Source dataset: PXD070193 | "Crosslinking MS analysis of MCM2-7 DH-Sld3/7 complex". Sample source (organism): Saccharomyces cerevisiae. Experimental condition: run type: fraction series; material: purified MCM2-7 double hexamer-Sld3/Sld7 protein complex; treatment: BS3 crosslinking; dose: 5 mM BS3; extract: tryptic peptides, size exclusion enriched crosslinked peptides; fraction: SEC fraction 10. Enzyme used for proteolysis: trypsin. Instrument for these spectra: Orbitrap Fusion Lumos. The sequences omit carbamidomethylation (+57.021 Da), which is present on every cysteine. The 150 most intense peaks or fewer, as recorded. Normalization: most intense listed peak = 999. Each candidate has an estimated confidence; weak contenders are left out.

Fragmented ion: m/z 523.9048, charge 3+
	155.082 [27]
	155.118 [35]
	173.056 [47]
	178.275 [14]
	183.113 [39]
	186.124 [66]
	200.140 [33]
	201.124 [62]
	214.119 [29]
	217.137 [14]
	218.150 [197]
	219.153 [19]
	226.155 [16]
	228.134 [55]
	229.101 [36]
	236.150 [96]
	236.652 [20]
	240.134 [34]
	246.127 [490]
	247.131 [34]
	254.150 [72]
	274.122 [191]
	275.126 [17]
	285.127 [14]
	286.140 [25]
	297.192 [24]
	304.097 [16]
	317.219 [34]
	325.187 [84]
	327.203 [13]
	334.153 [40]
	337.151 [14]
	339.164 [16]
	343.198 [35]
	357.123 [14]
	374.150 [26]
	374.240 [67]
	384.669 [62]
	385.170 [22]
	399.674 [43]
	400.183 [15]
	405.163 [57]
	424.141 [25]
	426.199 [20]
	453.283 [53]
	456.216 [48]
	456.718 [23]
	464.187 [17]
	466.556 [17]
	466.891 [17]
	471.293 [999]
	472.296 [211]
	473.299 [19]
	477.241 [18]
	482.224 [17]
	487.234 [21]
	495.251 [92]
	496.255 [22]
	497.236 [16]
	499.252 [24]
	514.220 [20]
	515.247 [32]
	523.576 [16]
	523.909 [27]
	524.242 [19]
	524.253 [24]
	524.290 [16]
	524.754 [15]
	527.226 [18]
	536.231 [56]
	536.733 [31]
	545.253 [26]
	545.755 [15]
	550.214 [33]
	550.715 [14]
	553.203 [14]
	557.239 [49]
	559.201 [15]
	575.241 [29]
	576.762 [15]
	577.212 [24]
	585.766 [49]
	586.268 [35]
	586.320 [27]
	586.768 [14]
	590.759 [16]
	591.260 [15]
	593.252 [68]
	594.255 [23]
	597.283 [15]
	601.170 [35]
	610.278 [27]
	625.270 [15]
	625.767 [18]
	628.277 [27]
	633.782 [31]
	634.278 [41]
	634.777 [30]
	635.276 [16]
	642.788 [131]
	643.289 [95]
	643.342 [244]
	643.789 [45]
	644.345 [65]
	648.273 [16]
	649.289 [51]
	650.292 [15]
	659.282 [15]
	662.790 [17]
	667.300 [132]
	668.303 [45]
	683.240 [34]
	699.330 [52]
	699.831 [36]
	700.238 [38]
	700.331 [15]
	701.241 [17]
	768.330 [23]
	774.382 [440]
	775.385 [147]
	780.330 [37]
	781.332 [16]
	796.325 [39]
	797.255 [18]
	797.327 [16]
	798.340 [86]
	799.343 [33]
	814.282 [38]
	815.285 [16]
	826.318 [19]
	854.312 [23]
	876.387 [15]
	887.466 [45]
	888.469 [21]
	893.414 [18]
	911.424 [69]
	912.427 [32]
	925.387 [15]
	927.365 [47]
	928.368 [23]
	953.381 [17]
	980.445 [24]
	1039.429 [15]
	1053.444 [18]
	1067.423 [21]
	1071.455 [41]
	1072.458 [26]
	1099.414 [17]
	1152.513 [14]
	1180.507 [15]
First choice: GDINVCLMGDPGVAK and an aluminium ion in place of three protons (+23.958 Da), position not fixed by the fragments (0.90)
Protein: DNA replication licensing factor MCM7 (MCM7, P38132)
Protein positions: 452-466
Taxon: Saccharomyces cerevisiae
Fragment assignments: 155.082 -> int PG; 173.056 -> b2; 186.124 -> int NV-CO; 200.140 -> y2-H2O; 201.124 -> y2-NH3; 214.119 -> int NV; 218.150 -> y2; 219.153 -> y2 isotope; 228.134 -> int IN; 236.150 -> y5++; 236.652 -> y5++ isotope; 246.127 -> int CL-CO; 247.131 -> int CL-CO isotope; 254.150 -> int PGV; 274.122 -> int CL; 275.126 -> int CL isotope; 286.140 -> b3; 317.219 -> y3; 325.187 -> int PGVA; 327.203 -> int INV; 334.153 -> y7++; 374.150 -> int NVC; 374.240 -> y4; 399.674 -> y8++; 400.183 -> b4; 405.163 -> int CLM; 456.216 -> y9++; 456.718 -> y9++ isotope; 466.556 -> y13+++; 466.891 -> y13+++ isotope; 471.293 -> y5; 472.296 -> y5 isotope; 473.299 -> y5 2nd isotope; 482.224 -> b5-NH3; 487.234 -> int INVC; 499.252 -> b5; 527.226 -> y10-H2O++; 536.231 -> y10++; 536.733 -> y10++ isotope; 576.762 -> y11-H2O++; 585.766 -> y11++; 586.268 -> y11++ isotope; 586.768 -> y11++ 2nd isotope; 593.252 -> y6-NH3; 594.255 -> y6-NH3 isotope; 610.278 -> y6; 633.782 -> y12-H2O++; 634.278 -> y12-NH3++; 634.777 -> y12-NH3++ isotope; 635.276 -> y12-NH3++ 2nd isotope; 642.788 -> y12++; 643.289 -> y12++ isotope; 643.789 -> y12++ 2nd isotope; 649.289 -> y7-H2O; 650.292 -> y7-H2O isotope; 659.282 -> b6; 667.300 -> y7; 668.303 -> y7 isotope; 699.330 -> y13++; 699.831 -> y13++ isotope; 700.331 -> y13++ 2nd isotope; 780.330 -> y8-H2O; 781.332 -> y8-H2O isotope; 798.340 -> y8; 799.343 -> y8 isotope; 893.414 -> y9-H2O; 911.424 -> y9; 912.427 -> y9 isotope; 1053.444 -> y10-H2O; 1071.455 -> y10; 1072.458 -> y10 isotope; 1099.414 -> b10; 1152.513 -> y11-H2O